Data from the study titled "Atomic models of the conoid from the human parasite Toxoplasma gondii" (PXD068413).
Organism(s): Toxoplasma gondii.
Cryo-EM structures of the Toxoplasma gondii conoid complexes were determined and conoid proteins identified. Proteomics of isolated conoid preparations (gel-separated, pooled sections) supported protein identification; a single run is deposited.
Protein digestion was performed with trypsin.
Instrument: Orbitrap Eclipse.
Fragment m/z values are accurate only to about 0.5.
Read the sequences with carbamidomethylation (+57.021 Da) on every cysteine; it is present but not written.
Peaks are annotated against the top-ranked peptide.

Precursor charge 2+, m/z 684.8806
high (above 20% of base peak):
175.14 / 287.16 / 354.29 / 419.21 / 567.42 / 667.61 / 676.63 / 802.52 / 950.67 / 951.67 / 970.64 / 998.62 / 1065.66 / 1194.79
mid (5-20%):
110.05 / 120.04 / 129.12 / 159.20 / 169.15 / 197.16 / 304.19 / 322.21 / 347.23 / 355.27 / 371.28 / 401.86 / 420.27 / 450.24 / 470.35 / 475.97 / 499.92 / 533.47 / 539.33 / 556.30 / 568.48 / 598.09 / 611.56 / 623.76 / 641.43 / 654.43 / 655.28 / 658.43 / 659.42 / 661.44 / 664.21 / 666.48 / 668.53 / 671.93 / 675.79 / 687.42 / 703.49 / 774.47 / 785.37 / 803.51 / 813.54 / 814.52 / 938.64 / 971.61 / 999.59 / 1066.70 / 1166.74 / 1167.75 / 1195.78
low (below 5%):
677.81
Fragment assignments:
175.14,y(1)
371.28,y(3)
470.35,y(4)
567.42,y(5)
666.48,y(6)
813.54,y(7)
950.67,y(8)
475.97,y(8)++
1065.66,y(9)
533.47,y(9)++
611.56,y(10)++
304.19,b(2)
419.21,b(3)
556.30,b(4)
703.49,b(5)
802.52,b(6)
401.86,b(6)++
450.24,b(7)++
998.62,b(8)
499.92,b(8)++
1194.79,b(10)
354.29,y(3)-NH3
287.16,b(2)-NH3
539.33,b(4)-NH3
785.37,b(6)-NH3
774.47,a(6)
1166.74,a(10)
675.79,precursor-H2O++
110.05,H immonium
355.27,y(3)-NH3 isotope
420.27,b(3) isotope
568.48,y(5) isotope
803.51,b(6) isotope
814.52,y(7) isotope
951.67,y(8) isotope
999.59,b(8) isotope
1066.70,y(9) isotope
1195.78,b(10) isotope
Leading candidate: FRDHFVPVPVR, almost certain
Theoretical neutral mass: 1367.7462 Da | Error: +0.3 ppm | Bonds covered: 9 of 10 | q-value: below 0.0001 | Protein match: Alveolin domain containing intermediate filament IMC1 (ALV1, A0A125YFV7) | Location: 361-371 | Species: Toxoplasma gondii | Neutral mass: 1367.747 Da | Stretches of unproven order: P9-V10